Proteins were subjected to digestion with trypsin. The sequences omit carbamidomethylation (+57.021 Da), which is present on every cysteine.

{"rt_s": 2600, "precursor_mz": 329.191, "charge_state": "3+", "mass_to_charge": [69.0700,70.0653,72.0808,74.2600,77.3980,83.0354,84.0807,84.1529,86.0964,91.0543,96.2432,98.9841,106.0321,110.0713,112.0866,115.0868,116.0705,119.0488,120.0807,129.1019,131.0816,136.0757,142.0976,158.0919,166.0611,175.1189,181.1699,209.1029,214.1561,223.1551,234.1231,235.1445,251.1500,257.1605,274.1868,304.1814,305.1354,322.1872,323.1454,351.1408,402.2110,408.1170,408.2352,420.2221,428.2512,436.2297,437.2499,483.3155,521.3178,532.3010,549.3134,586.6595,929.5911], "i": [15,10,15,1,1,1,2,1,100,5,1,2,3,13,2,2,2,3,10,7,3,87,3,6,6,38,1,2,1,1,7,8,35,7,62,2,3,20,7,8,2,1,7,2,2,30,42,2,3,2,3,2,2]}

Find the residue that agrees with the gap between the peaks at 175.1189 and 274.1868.
The difference is 99.0679, which corresponds to valine (V), residue mass 99.0684.

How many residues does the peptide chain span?
Residues: 8.

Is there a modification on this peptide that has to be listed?
No, nothing to report.

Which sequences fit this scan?
LHANIYVR [near certain, 99%]

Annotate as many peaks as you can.
175.1189  y1
274.1868  y2
437.2499  y3
251.1500  b2
322.1872  b3
436.2297  b4
549.3134  b5
158.0919  y1-NH3
257.1605  y2-NH3
420.2221  y3-NH3
223.1551  a2
408.2352  a4
521.3178  a5
209.1029  internal HA
323.1454  internal HAN
72.0808  V immonium
86.0964  L/I immonium
110.0713  H immonium
112.0866  R-NH3 immonium
136.0757  Y immonium

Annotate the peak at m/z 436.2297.
The peak at m/z 436.2297 is assigned to b4, which represents the first 4 residues (LHAN), charge 1+.

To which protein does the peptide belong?
Acetone carboxylase subunit gamma (DB721_02825, A0A2T6SBR8, Helicobacter pylori), residues 91 to 98; it is shared, with other genes numbering 24.

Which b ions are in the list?
b2, b3, b4 and b5.

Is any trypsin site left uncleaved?
It has none.